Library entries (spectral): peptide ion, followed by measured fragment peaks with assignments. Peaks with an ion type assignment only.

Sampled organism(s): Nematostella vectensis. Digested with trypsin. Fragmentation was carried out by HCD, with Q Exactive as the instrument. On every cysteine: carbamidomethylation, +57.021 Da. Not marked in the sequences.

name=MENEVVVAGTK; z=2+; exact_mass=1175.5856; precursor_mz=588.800
m/z;intensidade;atribuição
84.045;33;Imm-E-H2O
84.081;75;Imm-K-NH3
87.056;19;Imm-N
101.108;5;Imm-K
102.055;21;Imm-E
104.053;94;Imm-M
129.102;100;y1-H2O
130.086;22;y1-NH3
147.113;37;y1
228.135;5;int. VAG
233.095;89;a2
261.090;67;b2
305.181;20;y3
343.161;17;int. NEV
375.133;13;b3
376.219;42;y4
450.250;6;y9-NH3^2
475.286;23;y5
574.357;48;y6
673.428;41;y7
784.449;5;y8-H2O
802.461;8;y8
916.511;53;y9
1045.547;8;y10
$$$$
Confidence: very strong

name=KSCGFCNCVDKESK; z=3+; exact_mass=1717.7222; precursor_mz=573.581
m/z;intensidade;atribuição
120.081;20;Imm-F
129.102;100;y1-H2O
130.086;21;y1-NH3
133.043;36;Imm-C(cam)
147.113;26;y1
198.124;4;b2-H2O
216.134;13;b2
234.145;61;y2
237.631;3;y4-NH3^2
244.130;8;int. DK
246.144;5;y4^2
248.071;4;int. SC
275.081;9;int. CN
305.091;11;int. SCG
345.177;16;y3-H2O
355.162;4;int. DKE-H2O
363.186;14;y3
365.127;9;int. CGF
373.169;4;int. DKE
376.163;3;b3
427.667;5;b7^2
452.162;4;int. SCGF
460.206;4;int. DKES
472.240;5;int. VDKE
491.283;18;y4
507.682;4;b8^2
562.240;11;b5-H2O
563.229;4;b5-NH3
567.577;4;p-H2O^3
567.908;18;p-NH3^3
580.256;21;b5
588.299;8;y5-H2O
606.309;35;y5
672.287;9;y11^2
672.789;12;y11^2+i
705.375;29;y6
734.295;7;b12-H2O^2
734.791;9;b12-NH3^2
740.285;15;b6
743.297;18;b12^2
752.301;15;y12^2
786.815;8;b13^2
795.816;21;y13^2
796.322;26;y13^2+i
837.300;8;b7-NH3
854.323;14;b7
865.409;13;y7
979.454;4;y8
1113.417;3;b9
1228.452;4;b10
$$$$
Confidence: very strong

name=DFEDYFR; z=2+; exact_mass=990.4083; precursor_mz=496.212
m/z;intensidade;atribuição
84.045;12;Imm-E-H2O
88.040;7;a1
102.055;6;Imm-E
112.087;2;Imm-R-NH3
120.081;52;Imm-F
136.076;13;Imm-Y
158.093;2;y1-NH3
175.119;18;y1
235.108;100;a2
245.092;4;b2-H2O
263.102;11;b2
305.161;5;y2-NH3
322.187;7;y2
485.251;18;y3
600.279;21;y4
711.304;4;y5-H2O
729.319;27;y5
$$$$
Confidence: very strong

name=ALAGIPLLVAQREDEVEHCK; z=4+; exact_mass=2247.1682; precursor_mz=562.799
m/z;intensidade;atribuição
157.134;91;a2
183.149;65;int. IP-CO
185.128;49;b2
185.164;12;int. LV-CO
201.124;24;int. EV-CO
211.144;65;int. IP
213.159;6;int. LV
229.118;7;int. EV
242.150;17;int. LAG
256.165;6;b3
307.143;31;y2
313.187;21;b4
324.228;26;int. IPL
423.298;6;int. PLLV
444.202;15;y3
573.246;7;y4
608.309;58;y15^3
665.296;8;y10^2
700.813;46;y11^2
750.348;63;y12^2
797.890;9;y13-H2O^2
798.381;10;y13-NH3^2
801.360;7;y6
806.890;100;y13^2
863.433;42;y14^2
903.452;7;y15-NH3^2
911.959;83;y15^2
$$$$
Confidence: very strong